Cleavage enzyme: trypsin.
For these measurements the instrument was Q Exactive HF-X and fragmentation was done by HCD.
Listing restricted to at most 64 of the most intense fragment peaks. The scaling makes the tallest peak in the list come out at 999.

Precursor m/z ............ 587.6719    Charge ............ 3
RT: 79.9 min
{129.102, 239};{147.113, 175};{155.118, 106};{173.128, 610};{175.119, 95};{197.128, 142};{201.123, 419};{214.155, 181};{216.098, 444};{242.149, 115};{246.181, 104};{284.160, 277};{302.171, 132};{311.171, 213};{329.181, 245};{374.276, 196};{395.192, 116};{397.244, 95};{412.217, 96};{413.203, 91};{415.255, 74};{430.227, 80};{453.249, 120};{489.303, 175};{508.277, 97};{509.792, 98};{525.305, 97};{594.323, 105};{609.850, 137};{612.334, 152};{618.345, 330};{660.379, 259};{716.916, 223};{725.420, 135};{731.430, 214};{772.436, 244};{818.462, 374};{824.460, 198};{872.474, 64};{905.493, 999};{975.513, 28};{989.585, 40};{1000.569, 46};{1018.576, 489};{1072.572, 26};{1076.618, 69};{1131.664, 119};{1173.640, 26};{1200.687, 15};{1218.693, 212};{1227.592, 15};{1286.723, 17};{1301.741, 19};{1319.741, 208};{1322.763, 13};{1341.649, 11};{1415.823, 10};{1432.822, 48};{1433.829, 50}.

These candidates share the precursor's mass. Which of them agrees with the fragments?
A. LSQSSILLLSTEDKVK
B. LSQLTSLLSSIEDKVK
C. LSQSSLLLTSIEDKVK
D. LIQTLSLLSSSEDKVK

Best fit: B

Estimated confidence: 0.99
Assigned peaks:
- 147.113: y1
- 246.181: y2
- 374.276: y3
- 489.303: y4
- 618.345: y5
- 731.430: y6
- 818.462: y7
- 905.493: y8
- 453.249: y8^2
- 1018.576: y9
- 509.792: y9^2
- 1131.664: y10
- 1218.693: y11
- 609.850: y11^2
- 1319.741: y12
- 660.379: y12^2
- 1432.822: y13
- 716.916: y13^2
- 824.460: y15^2
- 201.123: b2
- 329.181: b3
- 129.102: y1-H2O
- 1000.569: y9-H2O
- 1200.687: y11-H2O
- 1301.741: y12-H2O
- 772.436: y14-NH3^2
- 311.171: b3-H2O
- 525.305: b5-H2O
- 612.334: b6-H2O
- 725.420: b7-H2O
- 173.128: a2
- 214.155: internal QL-CO
- 216.098: internal SQ
- 242.149: internal QL
- 284.160: internal LTS-H2O
- 302.171: internal LTS
- 415.255: internal LTSL
- 430.227: internal SQLT
- 1433.829: y13 13C